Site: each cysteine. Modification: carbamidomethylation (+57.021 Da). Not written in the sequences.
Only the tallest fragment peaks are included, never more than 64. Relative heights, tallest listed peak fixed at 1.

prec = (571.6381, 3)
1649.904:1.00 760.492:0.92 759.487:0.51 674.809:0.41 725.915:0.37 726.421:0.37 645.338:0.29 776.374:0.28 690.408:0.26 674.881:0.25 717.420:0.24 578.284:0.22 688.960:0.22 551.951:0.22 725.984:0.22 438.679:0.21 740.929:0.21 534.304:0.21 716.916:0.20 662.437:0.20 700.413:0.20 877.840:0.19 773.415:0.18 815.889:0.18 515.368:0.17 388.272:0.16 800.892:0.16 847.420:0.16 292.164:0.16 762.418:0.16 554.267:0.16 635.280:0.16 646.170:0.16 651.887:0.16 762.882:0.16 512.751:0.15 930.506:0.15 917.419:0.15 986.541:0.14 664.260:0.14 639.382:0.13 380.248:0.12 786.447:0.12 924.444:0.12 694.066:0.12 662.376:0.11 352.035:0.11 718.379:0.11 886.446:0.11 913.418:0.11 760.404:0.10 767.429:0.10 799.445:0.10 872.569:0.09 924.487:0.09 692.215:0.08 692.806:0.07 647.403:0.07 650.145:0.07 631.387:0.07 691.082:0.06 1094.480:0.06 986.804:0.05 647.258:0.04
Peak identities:
380.248 y6++
515.368 y4
662.437 y5
690.408 y11++
716.916 y12-H2O++
717.420 y12-H2O++ isotope
759.487 y6
799.445 y13++
Hits:
1) DM(+15.99)ASELYKPFVIRK, fairly confident
PTMs: oxidation on M2; Theoretical neutral mass: 1711.8967 Da; Precursor error: -2.5 ppm; Explained intensity: 15%; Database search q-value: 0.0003; Protein: DNA-directed RNA polymerase subunit beta' (rpoC, A5FIJ4); Organism: Flavobacterium johnsoniae; Order taken from the database: M2-A3, S4-K8, V11-K14

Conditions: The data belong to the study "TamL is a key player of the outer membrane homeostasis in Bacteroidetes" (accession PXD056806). The analysed material came from Flavobacterium johnsoniae. Conditions of this sample: medium: CYE medium. Digestion of the proteins employed trypsin. Data were collected on timsTOF Pro.